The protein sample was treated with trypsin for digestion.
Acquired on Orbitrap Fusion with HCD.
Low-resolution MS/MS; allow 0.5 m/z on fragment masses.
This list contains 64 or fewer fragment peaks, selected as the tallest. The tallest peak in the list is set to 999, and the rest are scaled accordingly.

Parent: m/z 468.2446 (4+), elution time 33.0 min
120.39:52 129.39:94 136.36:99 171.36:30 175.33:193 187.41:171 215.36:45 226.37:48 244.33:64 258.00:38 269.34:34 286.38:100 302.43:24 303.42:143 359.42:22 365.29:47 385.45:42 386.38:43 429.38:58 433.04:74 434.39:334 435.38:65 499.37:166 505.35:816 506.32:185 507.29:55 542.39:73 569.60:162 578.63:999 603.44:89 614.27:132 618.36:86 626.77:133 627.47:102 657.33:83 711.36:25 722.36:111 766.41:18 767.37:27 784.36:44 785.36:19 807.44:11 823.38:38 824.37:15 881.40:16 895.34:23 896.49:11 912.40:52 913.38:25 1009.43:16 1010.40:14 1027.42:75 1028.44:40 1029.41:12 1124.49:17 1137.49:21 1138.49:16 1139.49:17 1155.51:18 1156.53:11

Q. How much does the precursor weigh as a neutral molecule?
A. 1868.949 Da, from (m/z − 1.00728) × 4.

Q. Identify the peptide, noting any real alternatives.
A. KDQGIDLRNDPLAMQR
Probability: 99%

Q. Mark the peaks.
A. y1 at 175.33; b4++ at 215.36; b2-H2O at 226.37; b2 at 244.33; y2-NH3 at 286.38; y2 at 303.42; b4 at 429.38; y3 at 434.39; y3 M+1 at 435.38; y4 at 505.35; y4 M+1 at 506.32; b5 at 542.39; b10-H2O++ at 569.60; b10++ at 578.63; y5 at 618.36; b11++ at 626.77; b6 at 657.33

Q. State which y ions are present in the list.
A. y1, y2, y3, y4 and y5.

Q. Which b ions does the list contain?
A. b2, b4, b5, b6, b10 and b11.

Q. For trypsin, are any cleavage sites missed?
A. n = 2; after K1 and R8.